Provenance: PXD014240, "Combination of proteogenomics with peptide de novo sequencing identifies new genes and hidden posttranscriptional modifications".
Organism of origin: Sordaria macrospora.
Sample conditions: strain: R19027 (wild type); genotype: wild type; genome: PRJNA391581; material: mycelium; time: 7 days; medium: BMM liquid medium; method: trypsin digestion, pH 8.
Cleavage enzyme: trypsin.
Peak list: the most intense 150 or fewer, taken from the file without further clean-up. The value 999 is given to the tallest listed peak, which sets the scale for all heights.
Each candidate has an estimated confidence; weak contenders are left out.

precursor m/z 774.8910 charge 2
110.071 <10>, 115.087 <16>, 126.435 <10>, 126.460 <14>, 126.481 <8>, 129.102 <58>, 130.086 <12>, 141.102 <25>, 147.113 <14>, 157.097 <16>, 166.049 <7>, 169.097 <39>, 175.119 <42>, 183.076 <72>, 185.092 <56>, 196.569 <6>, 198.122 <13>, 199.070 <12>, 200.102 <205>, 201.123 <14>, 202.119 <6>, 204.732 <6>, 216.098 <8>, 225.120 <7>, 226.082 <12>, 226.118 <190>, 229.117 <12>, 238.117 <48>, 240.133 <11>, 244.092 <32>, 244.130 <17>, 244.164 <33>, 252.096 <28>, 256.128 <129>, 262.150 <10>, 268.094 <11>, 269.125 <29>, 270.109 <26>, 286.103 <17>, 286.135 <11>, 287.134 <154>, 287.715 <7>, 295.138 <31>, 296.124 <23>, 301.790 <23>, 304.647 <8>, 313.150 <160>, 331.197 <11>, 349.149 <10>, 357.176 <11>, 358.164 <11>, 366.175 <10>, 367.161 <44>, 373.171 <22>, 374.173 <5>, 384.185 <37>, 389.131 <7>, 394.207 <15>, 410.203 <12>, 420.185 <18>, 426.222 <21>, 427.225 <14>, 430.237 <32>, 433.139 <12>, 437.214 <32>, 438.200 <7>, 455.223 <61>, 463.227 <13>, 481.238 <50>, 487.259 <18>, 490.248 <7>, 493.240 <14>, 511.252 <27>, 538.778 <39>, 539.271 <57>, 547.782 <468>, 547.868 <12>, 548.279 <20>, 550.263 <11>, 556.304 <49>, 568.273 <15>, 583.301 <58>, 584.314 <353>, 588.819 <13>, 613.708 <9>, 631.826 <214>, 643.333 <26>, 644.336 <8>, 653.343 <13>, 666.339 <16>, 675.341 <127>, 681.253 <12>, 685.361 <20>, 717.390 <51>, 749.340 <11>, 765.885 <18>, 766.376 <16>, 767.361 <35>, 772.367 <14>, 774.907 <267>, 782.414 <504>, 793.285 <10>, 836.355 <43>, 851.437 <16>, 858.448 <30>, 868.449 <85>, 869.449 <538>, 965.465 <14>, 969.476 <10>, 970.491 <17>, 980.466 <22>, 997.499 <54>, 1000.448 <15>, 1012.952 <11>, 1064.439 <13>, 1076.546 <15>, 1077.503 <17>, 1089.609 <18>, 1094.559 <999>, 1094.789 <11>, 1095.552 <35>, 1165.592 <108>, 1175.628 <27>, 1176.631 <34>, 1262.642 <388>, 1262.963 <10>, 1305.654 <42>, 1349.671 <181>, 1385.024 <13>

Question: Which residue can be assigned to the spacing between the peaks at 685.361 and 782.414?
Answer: A residue mass of 97.053, that of proline (P), matches the observed gap of 97.053.

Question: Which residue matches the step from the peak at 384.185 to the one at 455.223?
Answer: Difference 71.038, in line with alanine (A) (residue mass 71.037).

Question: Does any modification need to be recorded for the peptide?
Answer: No, none to report.

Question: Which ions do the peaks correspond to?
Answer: internal PA-CO = 141.102 | internal SP-CO = 157.097 | internal PA = 169.097 | y(1) = 175.119 | b(2)-NH3 = 183.076 | internal SP = 185.092 | internal PQ-CO = 198.122 | b(2) = 200.102 | internal QS = 216.098 | internal PQ = 226.118 | internal SPA-H2O = 238.117 | internal SPA = 256.128 | y(2) = 262.150 | b(3)-H2O = 269.125 | b(3)-NH3 = 270.109 | b(3) = 287.134 | internal QSP-H2O = 295.138 | internal QSP = 313.150 | b(4)-H2O = 366.175 | b(4)-NH3 = 367.161 | b(4) = 384.185 | internal PAPQ = 394.207 | internal PQSP = 410.203 | y(9)-H2O²⁺ = 426.222 | a(5) = 427.225 | y(4) = 430.237 | b(5)-H2O = 437.214 | b(5)-NH3 = 438.200 | b(5) = 455.223 | internal PAPQS = 481.238 | y(5) = 487.259 | y(10)-H2O²⁺ = 490.248 | internal PQSPT = 511.252 | y(11)-H2O²⁺ = 538.778 | y(11)-NH3²⁺ = 539.271 | y(11)²⁺ = 547.782 | y(11)²⁺ M+1 = 548.279 | y(12)²⁺ = 583.301 | y(6) = 584.314 | y(13)²⁺ = 631.826 | y(14)-H2O²⁺ = 666.339 | y(14)²⁺ = 675.341 | y(7) = 685.361 | precursor-H2O²⁺ = 765.885 | precursor-NH3²⁺ = 766.376 | b(8) = 767.361 | y(8) = 782.414 | y(9)-H2O = 851.437 | y(9) = 869.449 | b(10) = 965.465 | y(10)-NH3 = 980.466 | y(10) = 997.499 | y(11)-H2O = 1076.546 | y(11) = 1094.559 | y(12) = 1165.592 | y(13) = 1262.642 | y(14) = 1349.671

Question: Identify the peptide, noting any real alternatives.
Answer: {"AQSPAPQSPTPGPASR": "99%"}

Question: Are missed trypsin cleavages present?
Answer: No site was missed.

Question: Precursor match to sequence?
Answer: With a calculated m/z of 774.8919, the error comes to -1.1 ppm.

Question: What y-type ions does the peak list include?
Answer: y1, y2, y4, y5, y6, y7, y8, y9, y10, y11, y12, y13 and y14.

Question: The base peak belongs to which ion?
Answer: The annotation at m/z 1094.559 is y(11), which stands for the last 11 residues (PQSPTPGPASR), charge 1+.